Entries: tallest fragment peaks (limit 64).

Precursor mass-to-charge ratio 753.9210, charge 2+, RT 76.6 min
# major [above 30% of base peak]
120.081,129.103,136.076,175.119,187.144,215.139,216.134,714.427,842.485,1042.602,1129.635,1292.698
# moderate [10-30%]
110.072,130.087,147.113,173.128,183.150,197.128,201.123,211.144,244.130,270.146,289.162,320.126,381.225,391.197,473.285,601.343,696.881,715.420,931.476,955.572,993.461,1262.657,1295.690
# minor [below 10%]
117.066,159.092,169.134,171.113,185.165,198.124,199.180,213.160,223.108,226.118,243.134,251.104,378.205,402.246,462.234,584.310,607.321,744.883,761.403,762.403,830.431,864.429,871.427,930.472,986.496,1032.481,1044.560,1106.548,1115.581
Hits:
1. TIYSSLQLQALNR	99%
Modified residues: none
Chemical formula: C66H111N19O21
Monoisotopic mass: 1505.8202 Da
Intensity explained: 54%
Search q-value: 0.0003
Protein: Homeobox protein DLX-1 (DLX1, P56177)
Protein's organism: Homo sapiens
Measured neutral mass: 1505.827 Da
Marked peaks: a2+ (187.14); imm(Y) (136.08); y11+ (1292.70); b2+ (215.14); y10+ (1129.64); y7+ (842.49); y6+ (714.43); y1+ (175.12); y9+ (1042.60); y5+ (601.34); y2+ (289.16); y4+ (473.29); y8+ (955.57); int. SL (201.12); int. SL-CO (173.13); b2-H2O+ (197.13); int. YS (251.10); y3+ (402.25); b3+ (378.21); int. YS-CO (223.11); y5-NH3+ (584.31)

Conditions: The sample under study is from Homo sapiens. The study examines how H3.3K27M oncohistones drive CREB5/ID1 expression to sustain stem-like states in diffuse intrinsic pontine glioma cells, and how CREB5 cooperates with BRG1. Flag-tag immunoprecipitation coupled with mass spectrometry was used to identify interaction partners of a Flag-tagged bait, compared with an empty-vector control. Sample details: material: anti-Flag immunoprecipitate from whole-cell lysate; extract: Flag affinity pull-down, SDS-PAGE gel bands. enzyme=trypsin. Instrument: Q Exactive HF, HCD.